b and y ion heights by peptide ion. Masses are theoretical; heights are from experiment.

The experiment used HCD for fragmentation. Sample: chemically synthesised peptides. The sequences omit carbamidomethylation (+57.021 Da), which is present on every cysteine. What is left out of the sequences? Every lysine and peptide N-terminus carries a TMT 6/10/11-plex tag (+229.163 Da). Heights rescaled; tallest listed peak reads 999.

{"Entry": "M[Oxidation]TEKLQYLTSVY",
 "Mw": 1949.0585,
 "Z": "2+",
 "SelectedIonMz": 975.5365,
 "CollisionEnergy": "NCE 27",
 "ions": [[182.081,12,"y1"],[281.150,25,"y2"],[377.206,37,"b1"],[469.229,25,"y4"],[582.313,25,"y5"],[603.352,160,"b6 2+"],[607.296,37,"b3"],[684.883,358,"b7 2+"],[741.426,752,"b8 2+"],[745.377,25,"y6"],[791.949,826,"b9 2+"],[835.465,999,"b10 2+"],[885.000,999,"b11 2+"],[964.554,37,"b4"],[1077.638,49,"b5"],[1205.696,74,"b6"],[1343.777,37,"y9"],[1368.760,49,"b7"],[1472.820,49,"y10"],[1481.844,37,"b8"],[1573.867,37,"y11"],[1582.891,25,"b9"]]}

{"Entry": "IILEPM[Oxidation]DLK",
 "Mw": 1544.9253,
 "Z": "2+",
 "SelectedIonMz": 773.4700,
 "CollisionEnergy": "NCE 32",
 "ions": [[343.254,629,"b1"],[376.276,210,"y1"],[424.741,50,"y5 2+"],[456.338,529,"b2"],[489.360,709,"y2"],[569.422,410,"b3"],[604.387,70,"y3"],[698.465,999,"b4"],[751.422,10,"y4"],[795.518,20,"b5"],[848.475,380,"y5"],[942.553,10,"b6"],[977.518,90,"y6"],[1057.580,110,"b7"],[1090.602,110,"y7"],[1170.664,20,"b8"],[1203.686,110,"y8"]]}

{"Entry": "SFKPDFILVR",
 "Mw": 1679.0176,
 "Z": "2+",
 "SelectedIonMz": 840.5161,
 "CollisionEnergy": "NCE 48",
 "ions": [[175.119,739,"y1"],[274.187,110,"y2"],[317.202,440,"b1"],[387.271,130,"y3"],[464.271,270,"b2"],[500.355,70,"y4"],[517.308,999,"b5 2+"],[590.842,160,"b6 2+"],[647.424,669,"y5"],[703.926,20,"b8 2+"],[821.529,100,"b3"],[859.504,100,"y7"],[1033.608,120,"b5"]]}

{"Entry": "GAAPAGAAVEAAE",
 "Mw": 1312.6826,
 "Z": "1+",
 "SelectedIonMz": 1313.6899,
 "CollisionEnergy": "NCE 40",
 "ions": [[148.060,20,"y1"],[219.098,20,"y2"],[287.192,340,"b1"],[358.229,999,"b2"],[429.266,909,"b3"],[526.319,80,"b4"],[597.356,170,"b5"],[654.377,340,"b6"],[725.414,330,"b7"],[796.451,210,"b8"],[895.520,60,"b9"],[1024.562,50,"b10"]]}